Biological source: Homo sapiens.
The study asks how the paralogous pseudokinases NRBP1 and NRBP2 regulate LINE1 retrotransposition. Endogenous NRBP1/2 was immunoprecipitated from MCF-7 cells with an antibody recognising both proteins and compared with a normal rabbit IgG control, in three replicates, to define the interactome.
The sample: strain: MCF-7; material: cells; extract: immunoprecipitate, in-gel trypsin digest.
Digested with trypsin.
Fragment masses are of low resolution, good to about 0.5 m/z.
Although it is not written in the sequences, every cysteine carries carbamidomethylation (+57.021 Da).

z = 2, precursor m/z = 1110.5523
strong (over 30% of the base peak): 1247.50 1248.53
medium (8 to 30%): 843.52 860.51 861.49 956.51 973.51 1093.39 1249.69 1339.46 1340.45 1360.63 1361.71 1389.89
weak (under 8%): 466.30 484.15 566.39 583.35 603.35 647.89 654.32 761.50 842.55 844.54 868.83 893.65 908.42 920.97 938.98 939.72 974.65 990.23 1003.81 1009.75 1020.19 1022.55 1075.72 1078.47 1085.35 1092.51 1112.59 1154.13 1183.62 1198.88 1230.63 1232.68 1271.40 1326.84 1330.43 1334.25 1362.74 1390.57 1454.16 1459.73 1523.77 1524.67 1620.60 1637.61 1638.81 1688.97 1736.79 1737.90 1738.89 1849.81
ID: [Acetyl]-TNLIVNYLPQNM[Oxidation]TQDELR (0.75)
Observed mass: 2219.090 Da
Marked peaks: b4-H2O at 466.30 | b4 at 484.15 | b5-NH3 at 566.39 | b5 at 583.35 | y6 at 761.50 | b7-H2O at 842.55 | b7-NH3 at 843.52 | b7-NH3 M+1 at 844.54 | b7 at 860.51 | b7 M+1 at 861.49 | y14++ at 868.83 | y7 at 908.42 | b8-NH3 at 956.51 | b8 at 973.51 | b8 M+1 at 974.65 | y8 at 1022.55 | y10 at 1247.50 | y10 M+1 at 1248.53 | y11 at 1360.63 | y11 M+1 at 1361.71 | b12 at 1459.73 | y12 at 1523.77 | y12 M+1 at 1524.67 | y14 at 1736.79 | y15 at 1849.81